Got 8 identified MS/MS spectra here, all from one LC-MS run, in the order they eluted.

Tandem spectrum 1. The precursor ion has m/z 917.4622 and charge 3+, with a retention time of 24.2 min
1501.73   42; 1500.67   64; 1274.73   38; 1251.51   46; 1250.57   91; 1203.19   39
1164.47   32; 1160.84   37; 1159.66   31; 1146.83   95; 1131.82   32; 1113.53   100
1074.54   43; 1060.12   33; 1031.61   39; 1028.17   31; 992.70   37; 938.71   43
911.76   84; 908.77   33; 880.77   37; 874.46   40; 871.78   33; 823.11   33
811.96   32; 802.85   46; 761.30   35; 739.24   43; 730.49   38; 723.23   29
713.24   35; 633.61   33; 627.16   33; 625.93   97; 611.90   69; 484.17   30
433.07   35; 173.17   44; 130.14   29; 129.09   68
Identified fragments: 129.09 a1 or y1-H2O, 433.07 y4, 625.93 b13^2+, 739.24 b15^2+, 761.30 y7, 874.46 y8, 911.76 precursor-H2O^3+, 1074.54 y10, 1113.53 b12, 1159.66 b23^2+, 1203.19 b24^2+, 1250.57 b13, 1251.51 b13 isotope, 1274.73 y12, 1500.67 y14, 1501.73 y14 isotope
Candidate peptides: {"RALSQAGEATAGHPEEATVIQAESQAK": "90%"}

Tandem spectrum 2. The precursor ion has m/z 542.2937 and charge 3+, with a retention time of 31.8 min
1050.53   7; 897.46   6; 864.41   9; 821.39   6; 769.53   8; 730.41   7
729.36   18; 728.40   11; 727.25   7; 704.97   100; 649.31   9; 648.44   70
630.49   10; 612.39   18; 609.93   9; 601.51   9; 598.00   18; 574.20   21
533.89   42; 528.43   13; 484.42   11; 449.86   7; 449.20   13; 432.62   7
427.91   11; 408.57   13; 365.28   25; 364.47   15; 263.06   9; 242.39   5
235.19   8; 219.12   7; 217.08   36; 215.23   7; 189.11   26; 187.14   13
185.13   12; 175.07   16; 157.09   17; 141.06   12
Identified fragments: 157.09 y1-H2O, 175.07 y1, 189.11 a2, 217.08 b2, 427.91 y7^2+, 432.62 y11^3+, 484.42 y4, 533.89 y9^2+, 598.00 y10^2+, 648.44 y11^2+, 704.97 y12^2+, 769.53 y13^2+
Candidate peptides: {"SEITQPDRDVPLVR": "99%"}

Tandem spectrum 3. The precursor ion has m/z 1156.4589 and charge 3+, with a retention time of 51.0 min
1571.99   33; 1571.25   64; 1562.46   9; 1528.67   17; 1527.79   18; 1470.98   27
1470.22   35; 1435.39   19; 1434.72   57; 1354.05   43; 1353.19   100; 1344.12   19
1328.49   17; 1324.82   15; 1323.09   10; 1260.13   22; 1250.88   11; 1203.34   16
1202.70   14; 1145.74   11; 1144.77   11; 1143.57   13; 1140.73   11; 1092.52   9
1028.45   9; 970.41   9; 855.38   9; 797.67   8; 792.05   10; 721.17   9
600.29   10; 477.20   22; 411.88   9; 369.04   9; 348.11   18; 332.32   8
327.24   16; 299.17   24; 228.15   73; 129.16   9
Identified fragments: 129.16 y1-H2O, 228.15 b3, 299.17 a4, 327.24 b4, 348.11 y3, 477.20 y4, 600.29 b7, 721.17 y6, 1202.70 y21^2+, 1260.13 y22^2+, 1324.82 y23^2+, 1328.49 y11, 1344.12 y24-H2O^2+, 1353.19 y24^2+, 1434.72 y25^2+, 1470.22 y26^2+, 1527.79 y27^2+, 1571.25 y28^2+
Candidate peptides: {"GGLVSDAYGEDDFSRPGGDEDGYEEEEDENSK": "90%"}

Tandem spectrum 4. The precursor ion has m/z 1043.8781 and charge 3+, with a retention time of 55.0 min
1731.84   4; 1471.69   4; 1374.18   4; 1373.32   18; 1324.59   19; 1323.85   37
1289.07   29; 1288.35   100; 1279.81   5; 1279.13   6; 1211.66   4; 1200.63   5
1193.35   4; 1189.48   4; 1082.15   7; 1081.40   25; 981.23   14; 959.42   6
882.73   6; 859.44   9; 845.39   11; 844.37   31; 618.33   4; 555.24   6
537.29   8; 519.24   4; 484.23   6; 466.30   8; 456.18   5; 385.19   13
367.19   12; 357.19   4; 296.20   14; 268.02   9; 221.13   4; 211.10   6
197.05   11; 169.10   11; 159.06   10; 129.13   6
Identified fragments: 268.02 b3-H2O, 357.19 a4, 367.19 b4-H2O, 385.19 b4, 456.18 a5, 466.30 b5-H2O, 484.23 b5, 537.29 b6-H2O, 555.24 b6, 618.33 y5, 844.37 y7, 845.39 y7 isotope, 859.44 y23^3+, 882.73 y24^3+, 959.42 y8, 981.23 y27^3+, 1081.40 y19^2+, 1189.48 y21^2+, 1200.63 y10, 1279.13 y23-H2O^2+, 1288.35 y23^2+, 1323.85 y24^2+, 1373.32 y25^2+, 1471.69 y27^2+
Candidate peptides: {"TSPVVAPTSEPSSPLHTQLLKDPEPAFQR": "90%"}

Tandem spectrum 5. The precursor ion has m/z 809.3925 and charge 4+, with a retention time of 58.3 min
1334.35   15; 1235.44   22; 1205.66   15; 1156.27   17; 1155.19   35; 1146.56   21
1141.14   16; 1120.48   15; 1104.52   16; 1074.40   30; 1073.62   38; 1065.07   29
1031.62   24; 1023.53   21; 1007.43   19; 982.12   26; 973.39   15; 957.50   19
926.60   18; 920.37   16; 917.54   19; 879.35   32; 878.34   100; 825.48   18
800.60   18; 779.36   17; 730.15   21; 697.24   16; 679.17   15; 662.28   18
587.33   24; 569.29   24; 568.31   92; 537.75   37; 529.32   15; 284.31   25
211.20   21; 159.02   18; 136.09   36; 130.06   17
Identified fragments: 130.06 y1-NH3, 136.09 imm Y, 159.02 imm W, 537.75 b9^2+, 568.31 y5, 569.29 y5 isotope, 697.24 y6, 730.15 b13^2+, 825.48 y7, 917.54 y16^2+, 926.60 y8, 957.50 b17^2+, 982.12 y17^2+, 1031.62 y18^2+, 1073.62 b19^2+, 1155.19 b20^2+, 1205.66 b21^2+, 1334.35 b23^2+
Candidate peptides: {"QGSRQDSWEVVEGLRGEMTYTQEPPVQK": "90%"}

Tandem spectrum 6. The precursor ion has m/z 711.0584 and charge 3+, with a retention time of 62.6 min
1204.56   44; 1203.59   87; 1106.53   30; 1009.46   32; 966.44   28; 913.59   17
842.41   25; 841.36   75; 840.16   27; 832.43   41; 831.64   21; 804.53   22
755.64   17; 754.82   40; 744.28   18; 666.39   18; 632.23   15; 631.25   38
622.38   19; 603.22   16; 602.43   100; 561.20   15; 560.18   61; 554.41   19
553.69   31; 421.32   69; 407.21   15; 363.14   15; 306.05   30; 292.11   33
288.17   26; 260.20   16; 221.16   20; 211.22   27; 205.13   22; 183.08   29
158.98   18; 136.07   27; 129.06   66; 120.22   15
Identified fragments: 129.06 y1-H2O, 136.07 imm Y, 205.13 b2, 306.05 b3, 421.32 y9^2+, 553.69 y12^2+, 560.18 y6, 561.20 y6 isotope, 602.43 y13^2+, 631.25 y7, 632.23 y7 isotope, 666.39 y14^2+, 744.28 y8, 804.53 y16^2+, 840.16 y17^2+, 841.36 y9, 842.41 y9 isotope, 913.59 y18^2+, 1009.46 y11, 1106.53 y12, 1203.59 y13, 1204.56 y13 isotope
Candidate peptides: {"FGTFALYKPPPAPLAPSTAGK": "99%"}

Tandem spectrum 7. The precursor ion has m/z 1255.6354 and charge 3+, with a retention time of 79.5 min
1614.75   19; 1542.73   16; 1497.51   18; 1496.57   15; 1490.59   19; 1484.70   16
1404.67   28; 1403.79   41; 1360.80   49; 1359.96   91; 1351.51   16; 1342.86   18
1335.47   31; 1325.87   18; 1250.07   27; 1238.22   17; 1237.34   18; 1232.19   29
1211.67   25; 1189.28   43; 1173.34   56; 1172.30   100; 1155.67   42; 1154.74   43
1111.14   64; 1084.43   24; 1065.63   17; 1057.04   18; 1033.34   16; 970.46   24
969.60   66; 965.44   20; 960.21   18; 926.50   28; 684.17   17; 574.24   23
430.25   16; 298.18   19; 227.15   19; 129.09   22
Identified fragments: 129.09 y1-H2O, 298.18 b3, 430.25 y4, 926.50 y10, 969.60 y20^2+, 1057.04 b20^2+, 1111.14 y23^2+, 1154.74 y24^2+, 1189.28 y35^3+, 1250.07 precursor-H2O^3+, 1335.47 y14, 1359.96 y28^2+, 1496.57 y30^2+, 1497.51 b29^2+
Candidate peptides: {"SLPESLM(+15.99)WSPSLISPSVPSTESTPSPKPGAAEAPSVK": "90%"}

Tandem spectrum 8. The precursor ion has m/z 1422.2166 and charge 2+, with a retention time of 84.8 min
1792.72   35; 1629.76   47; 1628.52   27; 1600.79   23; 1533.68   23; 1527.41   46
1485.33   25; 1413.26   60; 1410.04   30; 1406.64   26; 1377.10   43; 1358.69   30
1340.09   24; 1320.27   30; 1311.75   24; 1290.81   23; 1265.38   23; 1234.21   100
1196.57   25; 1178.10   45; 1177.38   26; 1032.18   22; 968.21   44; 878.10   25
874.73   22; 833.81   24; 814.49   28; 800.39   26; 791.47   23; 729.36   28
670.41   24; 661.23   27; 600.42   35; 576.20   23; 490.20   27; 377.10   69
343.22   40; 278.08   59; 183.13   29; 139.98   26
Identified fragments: 278.08 b2, 343.22 y3, 377.10 b3, 490.20 b4, 600.42 y6, 729.36 y7, 800.39 y8, 968.21 b7, 1177.38 y22^2+, 1234.21 y23^2+, 1311.75 y13, 1340.09 b25-H2O^2+, 1413.26 precursor-H2O^2+
Candidate peptides: {"NYVLWEYGGYASEGVKQVAELGSPVK": "90%"}

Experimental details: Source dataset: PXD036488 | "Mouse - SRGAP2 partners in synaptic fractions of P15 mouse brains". The material is from Mus musculus. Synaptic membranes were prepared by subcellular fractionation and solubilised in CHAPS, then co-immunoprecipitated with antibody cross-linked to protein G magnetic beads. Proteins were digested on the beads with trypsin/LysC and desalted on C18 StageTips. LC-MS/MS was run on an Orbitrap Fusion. Recorded for this sample: strain: Swiss; material: brain synaptic membrane fraction; time: postnatal day 15; extract: co-immunoprecipitation, on-bead tryptic digest. Proteolysis: trypsin. MS/MS on Orbitrap Fusion, fragmentation by HCD. Fragment masses are of low resolution, good to about 0.5 m/z.